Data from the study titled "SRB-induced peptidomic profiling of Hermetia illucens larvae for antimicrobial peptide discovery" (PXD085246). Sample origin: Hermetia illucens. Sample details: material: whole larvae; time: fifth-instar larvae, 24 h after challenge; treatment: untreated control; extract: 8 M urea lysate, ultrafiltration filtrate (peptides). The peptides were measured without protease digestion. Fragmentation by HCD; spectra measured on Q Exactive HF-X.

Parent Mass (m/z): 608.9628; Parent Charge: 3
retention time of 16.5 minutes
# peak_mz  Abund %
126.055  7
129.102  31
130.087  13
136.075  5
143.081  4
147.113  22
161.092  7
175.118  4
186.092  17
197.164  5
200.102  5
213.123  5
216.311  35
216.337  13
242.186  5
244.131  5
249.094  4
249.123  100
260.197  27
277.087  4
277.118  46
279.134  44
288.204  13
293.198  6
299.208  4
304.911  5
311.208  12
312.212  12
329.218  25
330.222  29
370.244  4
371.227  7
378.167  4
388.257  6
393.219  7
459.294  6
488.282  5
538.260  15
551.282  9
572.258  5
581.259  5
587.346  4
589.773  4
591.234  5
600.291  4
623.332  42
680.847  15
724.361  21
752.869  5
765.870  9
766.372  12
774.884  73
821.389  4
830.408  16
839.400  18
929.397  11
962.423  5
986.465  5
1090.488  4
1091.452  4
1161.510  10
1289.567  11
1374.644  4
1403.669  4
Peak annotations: 129.102 (y(1)-18), 130.087 (y(1)-17), 147.113 (y(1)), 200.102 (QA internal), 242.186 (y(2)-18), 249.123 (a(2)), 260.197 (y(2)), 277.118 (b(2)), 370.244 (y(3)-18), 371.227 (y(3)-17), 378.167 (b(3)), 388.257 (y(3)), 459.294 (y(4)), 587.346 (y(5)), 623.332 (y(11)^2+), 680.847 (y(12)^2+), 724.361 (y(13)^2+), 765.870 (y(14)-18^2+), 766.372 (y(14)-17^2+), 774.884 (y(14)^2+), 830.408 (y(15)-18^2+), 839.400 (y(15)^2+)
ID: FETSDGTSRQEQAQLK
ID confidence: 0.99
Modifications: none; Formula: C75H121N23O30; Monoisotopic mass: 1823.8650 Da; Precursor mass error: +0.9 ppm; Matched intensity: 55%; Bonds covered: 10 of 15; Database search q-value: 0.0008